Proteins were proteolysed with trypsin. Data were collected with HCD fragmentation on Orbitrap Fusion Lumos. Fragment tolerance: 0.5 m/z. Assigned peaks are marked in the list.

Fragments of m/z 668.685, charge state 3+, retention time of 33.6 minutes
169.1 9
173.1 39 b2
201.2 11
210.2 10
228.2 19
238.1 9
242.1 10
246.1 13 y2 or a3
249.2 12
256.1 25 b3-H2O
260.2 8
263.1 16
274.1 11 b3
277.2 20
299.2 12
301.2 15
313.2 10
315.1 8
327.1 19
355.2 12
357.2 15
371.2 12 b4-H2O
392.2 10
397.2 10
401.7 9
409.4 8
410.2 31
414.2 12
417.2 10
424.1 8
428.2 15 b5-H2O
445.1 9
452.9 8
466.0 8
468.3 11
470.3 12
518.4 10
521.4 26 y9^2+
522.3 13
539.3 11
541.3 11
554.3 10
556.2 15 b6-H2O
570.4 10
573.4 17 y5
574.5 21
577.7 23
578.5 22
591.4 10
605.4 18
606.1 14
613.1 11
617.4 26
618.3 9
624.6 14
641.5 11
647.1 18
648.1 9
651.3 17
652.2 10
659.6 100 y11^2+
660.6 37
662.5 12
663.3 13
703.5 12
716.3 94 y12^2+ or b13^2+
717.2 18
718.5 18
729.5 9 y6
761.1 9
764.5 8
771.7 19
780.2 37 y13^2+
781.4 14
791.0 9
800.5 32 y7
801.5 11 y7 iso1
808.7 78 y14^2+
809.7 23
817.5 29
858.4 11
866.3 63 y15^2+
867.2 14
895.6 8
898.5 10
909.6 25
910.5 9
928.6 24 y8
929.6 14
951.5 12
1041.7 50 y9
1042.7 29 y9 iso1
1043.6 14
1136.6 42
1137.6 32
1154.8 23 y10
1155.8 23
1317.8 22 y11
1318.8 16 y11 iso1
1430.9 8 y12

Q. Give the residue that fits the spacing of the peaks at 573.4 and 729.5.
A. Taking the difference yields 156.1, in agreement with arginine (R), residue mass 156.1.

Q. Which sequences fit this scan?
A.
1) DGTDGQLYILQARPETVK 99%